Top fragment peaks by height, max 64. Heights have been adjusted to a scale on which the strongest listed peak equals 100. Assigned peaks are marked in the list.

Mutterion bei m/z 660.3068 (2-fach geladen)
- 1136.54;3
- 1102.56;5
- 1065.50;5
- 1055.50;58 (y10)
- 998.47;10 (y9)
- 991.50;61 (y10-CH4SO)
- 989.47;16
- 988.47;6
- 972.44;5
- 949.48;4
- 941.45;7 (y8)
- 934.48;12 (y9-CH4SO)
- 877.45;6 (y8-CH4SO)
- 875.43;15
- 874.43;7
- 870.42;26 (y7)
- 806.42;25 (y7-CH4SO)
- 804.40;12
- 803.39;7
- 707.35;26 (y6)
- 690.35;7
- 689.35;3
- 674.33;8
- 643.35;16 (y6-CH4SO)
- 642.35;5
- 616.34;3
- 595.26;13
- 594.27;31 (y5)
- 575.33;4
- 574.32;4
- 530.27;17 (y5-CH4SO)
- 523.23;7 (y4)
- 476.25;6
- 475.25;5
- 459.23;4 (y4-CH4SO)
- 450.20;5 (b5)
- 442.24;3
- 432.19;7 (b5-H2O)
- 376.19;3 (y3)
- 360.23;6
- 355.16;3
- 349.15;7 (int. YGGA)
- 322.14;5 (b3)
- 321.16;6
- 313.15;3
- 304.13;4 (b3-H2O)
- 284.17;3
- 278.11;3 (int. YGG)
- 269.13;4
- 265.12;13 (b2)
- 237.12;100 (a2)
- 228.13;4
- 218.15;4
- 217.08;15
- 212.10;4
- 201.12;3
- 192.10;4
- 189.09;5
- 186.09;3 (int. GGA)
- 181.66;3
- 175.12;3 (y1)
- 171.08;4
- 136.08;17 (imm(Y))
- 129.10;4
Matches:
1. TYGGAYIAM[Oxidation]NSR | 0.99
Modified residues: oxidation on M9 | Elemental formula: C56H86N16O19S | Precursor error: +1.1 ppm | Explained intensity: 68% | Cleavages seen: 9 of 11 | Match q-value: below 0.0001 | Observed mass: 1318.599 Da | Order not fixed by the main ion series: T1-Y2, N10-S11
Another precursor seems to contribute: TDLNANDVDAAAK (2+, m/z 659.32): 217.08 b2, 218.15 y2, 360.23 y4, 475.25 y5, 574.32 y6, 689.35 y7, 803.39 y8, 874.43 y9, 988.47 y10

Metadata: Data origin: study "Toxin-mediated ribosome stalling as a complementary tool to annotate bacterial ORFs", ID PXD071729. Origin (species): Mycobacterium tuberculosis H37Rv. Cleaved with trypsin. The instrument in this experiment was Orbitrap Eclipse.